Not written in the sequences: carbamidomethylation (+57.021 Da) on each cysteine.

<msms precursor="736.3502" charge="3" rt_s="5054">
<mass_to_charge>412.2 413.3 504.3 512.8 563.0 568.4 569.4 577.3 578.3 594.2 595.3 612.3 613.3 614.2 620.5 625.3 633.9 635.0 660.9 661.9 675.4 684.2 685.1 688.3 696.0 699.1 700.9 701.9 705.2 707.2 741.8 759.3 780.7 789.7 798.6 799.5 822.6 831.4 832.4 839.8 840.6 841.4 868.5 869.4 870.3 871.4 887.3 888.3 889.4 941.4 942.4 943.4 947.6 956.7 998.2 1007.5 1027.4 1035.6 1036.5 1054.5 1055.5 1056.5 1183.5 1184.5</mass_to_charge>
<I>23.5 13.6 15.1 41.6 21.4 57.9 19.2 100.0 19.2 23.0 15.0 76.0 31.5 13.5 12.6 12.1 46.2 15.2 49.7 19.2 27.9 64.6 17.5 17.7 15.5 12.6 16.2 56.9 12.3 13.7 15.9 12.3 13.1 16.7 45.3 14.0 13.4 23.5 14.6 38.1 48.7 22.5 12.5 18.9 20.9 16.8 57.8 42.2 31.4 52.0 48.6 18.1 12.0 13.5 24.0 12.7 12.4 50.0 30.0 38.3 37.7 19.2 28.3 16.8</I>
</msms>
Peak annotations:
y3 412.2
y7 840.6
y8 941.4
y9 1054.5
y10 1183.5
y11++ 660.9
y16++ 956.7
y18++ 1035.6
b7 759.3
b8 887.3
b9++ 512.8
b10++ 577.3
b11++ 633.9
b12++ 684.2
b13++ 741.8
b8-NH3 870.3
b12-H2O++ 675.4
y5 or b6 612.3
y13++ or b14++ 798.6
y7 M+1 841.4
b8 M+1 888.3
y10 M+1 1184.5
Match: HGTNSDFQHELTDITVCTK(+4) (near certain)
Modifications: a SILAC label on K19; Precursor mass error: +1.1 ppm; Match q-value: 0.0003; From protein: tRNA (32-2'-O)-methyltransferase regulator THADA (THADA, Q6YHU6); Location: 1422-1440; Organism: Homo sapiens; Measured neutral mass: 2206.029 Da; Order not fixed by the main ion series: G2-T3, N4-F7, I14-V16, C17-K19

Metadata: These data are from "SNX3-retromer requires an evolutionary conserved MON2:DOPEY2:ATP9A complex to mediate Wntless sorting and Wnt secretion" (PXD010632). Derived from Homo sapiens. SILAC-labelled (light/medium/heavy) RPE-1 cells lysed in NP40 buffer; GFP nanotrap immunoisolation; pooled beads eluted in LDS buffer; SDS-PAGE separation; LC-MS/MS on LTQ Orbitrap Velos. Conditions of this sample: strain: RPE-1; material: cell lysate; extract: GFP nanotrap immunoprecipitation; silac channels: GFP (light), GFP-SNX3 (medium), GFP-SNX12 (heavy). The digest was prepared with trypsin. These are CID spectra acquired on LTQ Orbitrap Velos. The fragment scans are low resolution (about ±0.5 m/z).